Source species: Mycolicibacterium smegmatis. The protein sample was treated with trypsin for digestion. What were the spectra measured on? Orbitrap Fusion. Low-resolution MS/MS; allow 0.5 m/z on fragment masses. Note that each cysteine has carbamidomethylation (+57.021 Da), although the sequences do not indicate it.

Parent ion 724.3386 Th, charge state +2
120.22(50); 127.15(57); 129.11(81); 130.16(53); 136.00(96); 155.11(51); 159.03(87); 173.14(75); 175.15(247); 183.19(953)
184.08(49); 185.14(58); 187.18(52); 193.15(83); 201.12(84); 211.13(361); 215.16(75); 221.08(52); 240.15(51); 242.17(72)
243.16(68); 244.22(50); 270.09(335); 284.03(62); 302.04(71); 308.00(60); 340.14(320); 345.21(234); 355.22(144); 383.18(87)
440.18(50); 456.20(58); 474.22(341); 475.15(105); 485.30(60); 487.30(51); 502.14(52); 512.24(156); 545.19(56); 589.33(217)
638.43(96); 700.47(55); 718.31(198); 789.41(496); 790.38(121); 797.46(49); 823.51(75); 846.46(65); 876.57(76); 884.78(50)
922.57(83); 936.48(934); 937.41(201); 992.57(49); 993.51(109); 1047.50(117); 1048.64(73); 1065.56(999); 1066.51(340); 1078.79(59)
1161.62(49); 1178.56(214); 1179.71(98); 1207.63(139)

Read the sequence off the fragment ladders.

In neutral form, the 2+ precursor at m/z 724.3386 has a mass of 1446.663 Da.

The y ions, taken from the C-terminus, build up from water plus a proton (19.018):
y1 175.15: +156.13 = R
y3 345.21: +170.06 = perhaps A + V, or G + L/I (order unknown)
y4 474.22: +129.01 = E
y5 589.33: +115.11 = D
y6 718.31: +128.98 = E
y7 789.41: +71.10 = A
y8 936.48: +147.07 = F
y9 1065.56: +129.08 = E
y10 1178.56: +113.00 = L/I
Intact peptide (MH+) less the final y ion: 269.11 = perhaps L/I + R (order unknown)

b series, N-terminal residue first, counted from a proton (1.007):
b2 173.14: +172.13 = perhaps A + T, or D + G (order unknown)
b3 270.09: +96.95 = P
b4 383.18: +113.09 = L/I
b5 512.24: +129.06 = E

These singly charged ions give only part of the sequence: [172.13]PLEFAEDE[170.06]R. Read L as L or I.

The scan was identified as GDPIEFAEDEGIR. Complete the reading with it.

The gap of 172.13 is GD, calculated 172.048.
The gap of 170.06 is GI, calculated 170.106.
The whole peptide comes to 1446.663 Da, against 1446.663 measured.

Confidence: very strong, 99%
Fragment annotation:
- 120.22: imm(F)
- 155.11: b2-H2O
- 173.14: b2
- 175.15: y1
- 242.17: a3
- 270.09: b3
- 345.21: y3
- 355.22: a4
- 383.18: b4
- 456.20: y4-H2O
- 474.22: y4
- 475.15: y4 isotope
- 512.24: b5
- 589.33: y5
- 638.43: y11²⁺
- 700.47: y6-H2O
- 718.31: y6
- 789.41: y7
- 790.38: y7 isotope
- 936.48: y8
- 937.41: y8 isotope
- 1047.50: y9-H2O
- 1048.64: y9-H2O isotope
- 1065.56: y9
- 1066.51: y9 isotope
- 1161.62: y10-NH3
- 1178.56: y10
- 1179.71: y10 isotope